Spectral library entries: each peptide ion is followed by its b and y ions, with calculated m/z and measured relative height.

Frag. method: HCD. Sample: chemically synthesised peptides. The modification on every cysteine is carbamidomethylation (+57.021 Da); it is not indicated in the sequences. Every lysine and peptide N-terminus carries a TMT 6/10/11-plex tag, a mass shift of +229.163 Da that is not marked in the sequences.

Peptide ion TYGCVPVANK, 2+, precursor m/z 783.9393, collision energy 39
331.218[40][b1] 376.276[32][y1] 490.319[25][y2] 494.281[16][b2] 551.303[17][b3]
561.356[39][y3] 660.424[4][y4] 711.333[74][b4] 757.477[100][y5] 810.402[42][b5]
856.545[9][y6] 907.455[3][b6] 1006.523[8][b7] 1016.576[3][y7] 1073.598[10][y8]
1077.560[5][b8] 1236.661[7][y9]

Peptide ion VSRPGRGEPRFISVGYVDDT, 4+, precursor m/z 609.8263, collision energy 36
120.066[35][y1] 235.092[20][y2] 286.690[4][b3^2+] 329.239[2][b1] 350.119[2][y3]
356.875[4][b8^3+] 441.260[2][b10^3+] 441.777[3][b6^2+] 470.288[3][b7^2+] 490.283[5][b11^3+]
534.809[18][b8^2+] 556.988[4][b13^3+] 590.011[6][b14^3+] 609.018[100][b15^3+] 661.386[3][b10^2+]
663.372[96][b16^3+] 696.395[23][b17^3+] 734.738[51][b18^3+] 734.920[8][b11^2+] 773.080[15][b19^3+]
834.978[2][b13^2+] 913.023[9][b15^2+] 994.555[6][b16^2+]

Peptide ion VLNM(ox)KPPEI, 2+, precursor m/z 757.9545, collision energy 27
329.239[73][b1] 358.197[6][y3] 442.323[37][b2] 455.250[96][y4] 530.833[67][b5^2+]
556.366[17][b3] 579.359[17][b6^2+] 692.407[100][b8^2+] 703.401[13][b4] 812.508[17][y5]
959.543[6][y6] 1060.659[25][b5] 1073.586[14][y7] 1186.670[17][y8]

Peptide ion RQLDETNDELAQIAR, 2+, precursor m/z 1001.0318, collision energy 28
175.119[43][y1] 386.271[29][b1] 558.336[7][y5] 601.304[14][b8^2+] 627.414[7][b3]
665.825[14][b9^2+] 671.420[21][y6] 722.367[21][b10^2+] 742.441[100][b4] 757.886[21][b11^2+]
800.462[79][y7] 821.915[36][b12^2+] 871.484[7][b5] 878.457[14][b13^2+] 913.976[21][b14^2+]
915.489[7][y8] 1130.580[21][y10] 1201.601[64][b8] 1259.623[79][y11] 1330.644[14][b9]
1374.650[14][y12] 1514.765[7][b11] 1615.792[21][y14] 1826.945[7][b14]

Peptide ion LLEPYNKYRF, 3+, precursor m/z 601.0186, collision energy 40
166.086[10][y1] 243.129[6][y3^2+] 322.187[5][y2] 343.254[55][b1] 456.338[47][b2]
478.779[2][y5^2+] 485.251[4][y3] 585.381[100][b3] 608.837[39][y7^2+] 658.903[11][b7^2+]
673.359[3][y8^2+] 682.434[3][b4] 729.901[6][y9^2+] 740.434[6][b8^2+] 845.497[5][b5]
956.552[3][y5] 959.540[3][b6] 1216.668[11][y7] 1345.710[2][y8]